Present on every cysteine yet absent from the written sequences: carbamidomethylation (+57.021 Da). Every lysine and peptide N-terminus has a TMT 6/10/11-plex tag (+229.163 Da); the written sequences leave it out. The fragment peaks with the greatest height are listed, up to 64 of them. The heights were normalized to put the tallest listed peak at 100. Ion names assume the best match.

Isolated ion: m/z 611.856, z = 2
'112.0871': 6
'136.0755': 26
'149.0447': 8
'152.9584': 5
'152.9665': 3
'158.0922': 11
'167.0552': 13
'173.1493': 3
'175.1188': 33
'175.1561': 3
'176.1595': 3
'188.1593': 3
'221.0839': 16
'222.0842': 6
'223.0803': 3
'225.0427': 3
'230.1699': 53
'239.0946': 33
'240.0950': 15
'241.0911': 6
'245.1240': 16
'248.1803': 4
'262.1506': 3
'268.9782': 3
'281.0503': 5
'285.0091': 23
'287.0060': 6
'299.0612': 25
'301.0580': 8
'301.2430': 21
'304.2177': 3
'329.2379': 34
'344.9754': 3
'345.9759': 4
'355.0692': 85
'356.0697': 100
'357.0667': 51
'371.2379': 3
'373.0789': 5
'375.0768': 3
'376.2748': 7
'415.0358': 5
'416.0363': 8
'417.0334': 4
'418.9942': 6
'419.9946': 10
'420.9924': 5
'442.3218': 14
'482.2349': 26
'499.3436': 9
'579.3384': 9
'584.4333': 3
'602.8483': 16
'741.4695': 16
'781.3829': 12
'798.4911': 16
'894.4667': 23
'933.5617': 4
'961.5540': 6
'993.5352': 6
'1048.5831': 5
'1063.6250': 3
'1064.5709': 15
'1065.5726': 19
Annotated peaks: y1 at 175.1188, y2 at 262.1506, y4 at 482.2349, y7 at 781.3829, y8 at 894.4667, b1 at 329.2379, b2 at 442.3218, b3 at 499.3436, b5 at 741.4695, b6 at 798.4911, b7 at 961.5540, b8 at 1048.5831, y1-NH3 at 158.0922, y2-NH3 at 245.1240, a1 at 301.2430, a7 at 933.5617, prec-H2O++ at 602.8483, imm(R-NH3) at 112.0871, imm(Y) at 136.0755, intact tag at 230.1699
Match: VLGLEGYSR 0.99
Matched intensity: 39%
Backbone bonds with an ion: 7 of 8
Species: Oceanidesulfovibrio marinus
Stretches of unproven order: L4-E5

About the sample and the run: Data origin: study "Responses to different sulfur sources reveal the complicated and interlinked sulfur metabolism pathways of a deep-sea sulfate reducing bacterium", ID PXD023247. Taxonomy: Oceanidesulfovibrio marinus. Conditions of this sample: run type: fraction series; strain: CS1; material: cells. Enzymatic digestion was performed using trypsin. Instrument: Q Exactive Plus, HCD.